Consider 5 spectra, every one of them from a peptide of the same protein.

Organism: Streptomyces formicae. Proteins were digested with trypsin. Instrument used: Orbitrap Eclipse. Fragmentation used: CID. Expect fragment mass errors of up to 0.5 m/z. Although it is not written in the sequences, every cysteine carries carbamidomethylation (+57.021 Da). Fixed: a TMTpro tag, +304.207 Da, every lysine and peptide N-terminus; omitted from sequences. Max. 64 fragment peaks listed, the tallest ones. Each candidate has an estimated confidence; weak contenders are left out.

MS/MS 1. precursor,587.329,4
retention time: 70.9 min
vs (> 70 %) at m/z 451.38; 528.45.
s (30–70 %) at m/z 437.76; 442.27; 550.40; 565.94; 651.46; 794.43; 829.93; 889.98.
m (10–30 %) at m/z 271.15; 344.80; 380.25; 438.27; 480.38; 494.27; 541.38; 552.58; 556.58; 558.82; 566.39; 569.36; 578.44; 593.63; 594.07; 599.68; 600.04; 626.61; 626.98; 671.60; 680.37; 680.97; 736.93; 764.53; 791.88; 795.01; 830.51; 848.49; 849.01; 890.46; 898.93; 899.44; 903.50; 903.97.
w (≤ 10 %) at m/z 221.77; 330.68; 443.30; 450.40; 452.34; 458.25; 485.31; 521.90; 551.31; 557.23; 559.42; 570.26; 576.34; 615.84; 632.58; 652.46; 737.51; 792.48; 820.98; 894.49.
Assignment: HVFADIEAEHELTVK [99%]
Matched peaks: y1 (451.38), y2 (550.40), y3 (651.46), y4 (764.53), y8++ (615.84), y9++ (680.37), y10++ (736.93), y11++ (794.43), y12++ (829.93), y13++ (903.50), b1 (442.27), b1++ (221.77), b2 (541.38), b2++ (271.15), b3++ (344.80), b4++ (380.25), b5++ (437.76), b6++ (494.27), b7++ (558.82), b11++ (791.88), b11+++ (528.45), b12++ (848.49), b12+++ (565.94), b13++ (898.93), y13-H2O++ (894.49), b13-H2O++ (889.98), b1 isotope (443.30), y1 isotope (452.34), y2 isotope (551.31), y3 isotope (652.46)

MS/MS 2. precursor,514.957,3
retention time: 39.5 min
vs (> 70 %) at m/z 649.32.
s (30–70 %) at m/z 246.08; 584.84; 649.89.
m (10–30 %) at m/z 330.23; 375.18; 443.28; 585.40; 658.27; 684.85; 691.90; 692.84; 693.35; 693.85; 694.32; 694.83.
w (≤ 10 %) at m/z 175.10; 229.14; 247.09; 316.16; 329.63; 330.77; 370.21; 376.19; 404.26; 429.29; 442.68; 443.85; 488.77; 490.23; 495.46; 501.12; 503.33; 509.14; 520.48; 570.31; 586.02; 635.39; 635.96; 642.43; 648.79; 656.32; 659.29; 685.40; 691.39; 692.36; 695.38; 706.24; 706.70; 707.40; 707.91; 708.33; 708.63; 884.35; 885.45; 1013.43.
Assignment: VVRPEPADEAR [99%]
Matched peaks: y1 (175.10), y2 (246.08), y3 (375.18), y6 (658.27), y6++ (329.63), y8 (884.35), b1 (404.26), b2 (503.33), b5++ (443.28), b8++ (584.84), b9++ (649.32), b10++ (684.85), b3-NH3 (642.43)

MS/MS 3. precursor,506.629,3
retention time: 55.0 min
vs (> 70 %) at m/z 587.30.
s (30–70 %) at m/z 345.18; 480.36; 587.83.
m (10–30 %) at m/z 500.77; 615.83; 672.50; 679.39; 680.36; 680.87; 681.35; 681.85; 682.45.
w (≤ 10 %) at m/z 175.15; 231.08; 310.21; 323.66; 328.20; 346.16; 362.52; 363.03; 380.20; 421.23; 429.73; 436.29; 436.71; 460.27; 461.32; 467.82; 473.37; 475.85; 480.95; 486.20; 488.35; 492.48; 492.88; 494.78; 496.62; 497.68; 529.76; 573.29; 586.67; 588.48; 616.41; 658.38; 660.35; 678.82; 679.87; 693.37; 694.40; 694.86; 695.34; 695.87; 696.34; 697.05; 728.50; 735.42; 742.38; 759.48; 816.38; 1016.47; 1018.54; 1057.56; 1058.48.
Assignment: RPGSGVSLDGLR [99%]
Matched peaks: y1 (175.15), y3 (345.18), y4 (460.27), y6 (660.35), y8 (816.38), y10++ (480.36), y11 (1057.56), b7++ (473.37), b9++ (587.83), b10++ (615.83), b11++ (672.50), p-H2O+++ (500.77), y11 isotope (1058.48)

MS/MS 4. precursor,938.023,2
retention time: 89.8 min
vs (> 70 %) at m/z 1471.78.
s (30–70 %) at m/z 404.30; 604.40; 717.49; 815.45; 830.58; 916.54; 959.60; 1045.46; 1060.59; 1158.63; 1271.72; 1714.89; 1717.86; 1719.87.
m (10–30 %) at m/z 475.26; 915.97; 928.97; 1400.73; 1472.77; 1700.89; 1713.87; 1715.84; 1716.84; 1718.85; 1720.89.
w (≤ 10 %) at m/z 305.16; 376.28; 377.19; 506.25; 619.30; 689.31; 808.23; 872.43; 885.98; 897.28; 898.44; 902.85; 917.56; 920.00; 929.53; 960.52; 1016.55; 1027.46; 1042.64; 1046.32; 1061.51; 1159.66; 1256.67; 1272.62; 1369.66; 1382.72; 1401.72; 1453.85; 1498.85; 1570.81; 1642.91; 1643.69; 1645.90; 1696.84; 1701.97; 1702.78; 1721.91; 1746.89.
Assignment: VAELLETPVIESDR [99%]
Matched peaks: y3 (377.19), y4 (506.25), y5 (619.30), y7 (815.45), y8 (916.54), y9 (1045.46), y10 (1158.63), y11 (1271.72), y12 (1400.73), y13 (1471.78), b1 (404.30), b2 (475.26), b3 (604.40), b4 (717.49), b5 (830.58), b6 (959.60), b7 (1060.59), b9 (1256.67), b11 (1498.85), b13 (1700.89), y8-H2O (898.44), y9-H2O (1027.46), y12-H2O (1382.72), y13-H2O (1453.85), b7-H2O (1042.64), a1 (376.28), p-H2O++ (928.97), y8 isotope (917.56), b6 isotope (960.52), y9 isotope (1046.32), b7 isotope (1061.51), y10 isotope (1159.66), y11 isotope (1272.62), y12 isotope (1401.72), y13 isotope (1472.77), b13 isotope (1701.97)

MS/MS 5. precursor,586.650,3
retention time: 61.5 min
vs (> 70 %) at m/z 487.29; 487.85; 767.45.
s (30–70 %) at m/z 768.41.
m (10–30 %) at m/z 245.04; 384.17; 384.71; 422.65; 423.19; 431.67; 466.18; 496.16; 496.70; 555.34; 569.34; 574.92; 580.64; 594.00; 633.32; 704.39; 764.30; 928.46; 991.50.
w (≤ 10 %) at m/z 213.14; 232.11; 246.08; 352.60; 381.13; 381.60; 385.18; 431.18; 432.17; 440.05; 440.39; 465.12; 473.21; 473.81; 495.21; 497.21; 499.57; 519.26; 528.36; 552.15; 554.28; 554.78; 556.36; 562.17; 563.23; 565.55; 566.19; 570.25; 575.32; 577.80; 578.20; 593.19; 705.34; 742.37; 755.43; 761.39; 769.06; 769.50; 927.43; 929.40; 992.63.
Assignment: DAAAAGTEPDPLLGR [99%]
Matched peaks: y2 (232.11), y5 (555.34), y7 (767.45), y7++ (384.17), b4 (633.32), b5 (704.39), b6 (761.39), b7++ (431.67), b8 (991.50), b8++ (496.70), b13++ (764.30), b7-H2O++ (422.65), b8-H2O++ (487.29), y10-NH3++ or y10-H2O++ (519.26), p-H2O+++ (580.64), y5 isotope (556.36), b5 isotope (705.34), b8 isotope (992.63)

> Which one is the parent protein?
Phosphoenolpyruvate carboxylase (ppc, A0A291Q9V6).

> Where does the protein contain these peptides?
VAELLETPVIESDR (159-172), VVRPEPADEAR (194-204), RPGSGVSLDGLR (736-747), HVFADIEAEHELTVK (827-841), DAAAAGTEPDPLLGR (886-900).

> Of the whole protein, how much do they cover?
7% of the protein: 67 of 917 residues.